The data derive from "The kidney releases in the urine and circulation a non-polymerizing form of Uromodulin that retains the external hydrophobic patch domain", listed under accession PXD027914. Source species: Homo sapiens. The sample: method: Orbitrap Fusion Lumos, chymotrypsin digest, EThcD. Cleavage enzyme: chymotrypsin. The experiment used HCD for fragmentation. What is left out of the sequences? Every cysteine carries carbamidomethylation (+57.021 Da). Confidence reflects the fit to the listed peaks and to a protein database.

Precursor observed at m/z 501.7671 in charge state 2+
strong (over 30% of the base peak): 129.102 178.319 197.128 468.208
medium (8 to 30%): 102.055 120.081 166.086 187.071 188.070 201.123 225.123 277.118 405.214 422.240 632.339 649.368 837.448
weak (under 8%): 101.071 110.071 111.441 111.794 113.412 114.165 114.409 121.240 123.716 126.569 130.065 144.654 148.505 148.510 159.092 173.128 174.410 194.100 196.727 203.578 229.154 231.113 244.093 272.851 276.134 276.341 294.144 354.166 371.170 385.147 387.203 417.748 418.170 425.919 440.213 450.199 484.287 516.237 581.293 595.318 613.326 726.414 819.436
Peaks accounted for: y1 = 166.086, y2 = 294.144, y3 = 422.240, y6 = 649.368, b2 = 225.123, b3 = 354.166, b5 = 468.208, b6 = 581.293, b8 = 837.448, y2-H2O = 276.134, y2-NH3 = 277.118, y3-NH3 = 405.214, y6-NH3 = 632.339, b5-H2O = 450.199, b8-H2O = 819.436, a2 = 197.128, a5 = 440.213, int EGG = 244.093, imm Q = 101.071, imm E = 102.055, imm F = 120.081
Sequence: [Gln->pyro-Glu]-QLEGGLKQF (0.99)
Cleavages seen: 6 of 8; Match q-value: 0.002; Protein match: Alpha-2-macroglobulin (A2M, P01023); Organism: Homo sapiens; Neutral mass: 1001.520 Da